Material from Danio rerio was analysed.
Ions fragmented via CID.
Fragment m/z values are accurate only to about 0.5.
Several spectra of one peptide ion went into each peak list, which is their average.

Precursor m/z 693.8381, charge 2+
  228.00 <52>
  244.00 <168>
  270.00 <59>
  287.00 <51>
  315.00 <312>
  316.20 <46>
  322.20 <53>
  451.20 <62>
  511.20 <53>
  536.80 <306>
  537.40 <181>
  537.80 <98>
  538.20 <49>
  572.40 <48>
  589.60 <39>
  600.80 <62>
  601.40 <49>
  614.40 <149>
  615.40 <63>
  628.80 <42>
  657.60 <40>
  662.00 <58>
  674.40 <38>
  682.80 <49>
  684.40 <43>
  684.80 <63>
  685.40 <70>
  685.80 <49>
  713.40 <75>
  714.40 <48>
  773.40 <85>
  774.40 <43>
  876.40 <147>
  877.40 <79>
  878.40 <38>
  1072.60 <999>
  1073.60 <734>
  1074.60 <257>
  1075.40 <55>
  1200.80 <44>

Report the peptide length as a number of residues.
The peptide is 12 residues long.

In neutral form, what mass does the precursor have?
The m/z less the proton mass (1.00728), all multiplied by 2, is 1385.662 Da.

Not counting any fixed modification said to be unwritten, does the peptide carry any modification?
No reportable modification.

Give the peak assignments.
322.20  y2
451.20  y3
614.40  y4
713.40  y5
876.40  y6
1072.60  y8
536.80  y8++
572.40  y9++
600.80  y10++
244.00  b3
315.00  b4
511.20  b6
674.40  b7
773.40  b8
684.80  p-H2O++
615.40  y4 M+1
774.40  b8 M+1
877.40  y6 M+1
1073.60  y8 M+1

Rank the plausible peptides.
* DAGAPVYVYEFR, 0.99

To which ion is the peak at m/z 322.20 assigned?
m/z 322.20 is y2: the last 2 residues (FR), charge 1+.

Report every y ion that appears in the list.
y2, y3, y4, y5, y6, y8, y9 and y10.